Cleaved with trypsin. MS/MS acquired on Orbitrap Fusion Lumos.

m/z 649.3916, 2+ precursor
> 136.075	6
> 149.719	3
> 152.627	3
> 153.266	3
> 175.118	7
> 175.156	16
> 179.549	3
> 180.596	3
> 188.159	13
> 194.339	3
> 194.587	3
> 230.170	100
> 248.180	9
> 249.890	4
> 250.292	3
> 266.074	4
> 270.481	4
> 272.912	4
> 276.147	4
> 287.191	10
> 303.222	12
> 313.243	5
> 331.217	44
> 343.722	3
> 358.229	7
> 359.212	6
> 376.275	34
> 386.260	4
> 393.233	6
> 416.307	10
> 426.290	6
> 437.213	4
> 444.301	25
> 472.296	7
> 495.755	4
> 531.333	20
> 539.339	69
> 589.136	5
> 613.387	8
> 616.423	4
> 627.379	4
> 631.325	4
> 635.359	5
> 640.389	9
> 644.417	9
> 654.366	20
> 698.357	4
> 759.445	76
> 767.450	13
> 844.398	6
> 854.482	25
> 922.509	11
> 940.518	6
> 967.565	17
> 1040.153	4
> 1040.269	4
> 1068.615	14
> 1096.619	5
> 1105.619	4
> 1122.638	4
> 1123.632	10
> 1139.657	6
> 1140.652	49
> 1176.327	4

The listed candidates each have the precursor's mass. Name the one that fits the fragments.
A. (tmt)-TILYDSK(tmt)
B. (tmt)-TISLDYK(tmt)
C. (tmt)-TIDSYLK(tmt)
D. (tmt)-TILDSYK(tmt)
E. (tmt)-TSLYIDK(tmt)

B, peptide (tmt)-TISLDYK(tmt).

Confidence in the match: 0.99
Ion assignments:
  136.075 Y immonium
  230.170 whole tag
  303.222 a1
  331.217 b1
  376.275 y1
  416.307 a2
  426.290 b2-H2O
  444.301 b2
  531.333 b3
  539.339 y2
  616.423 a4
  640.389 prec-H2O²⁺
  644.417 b4
  654.366 y3
  759.445 b5
  767.450 y4
  854.482 y5
  922.509 b6
  967.565 y6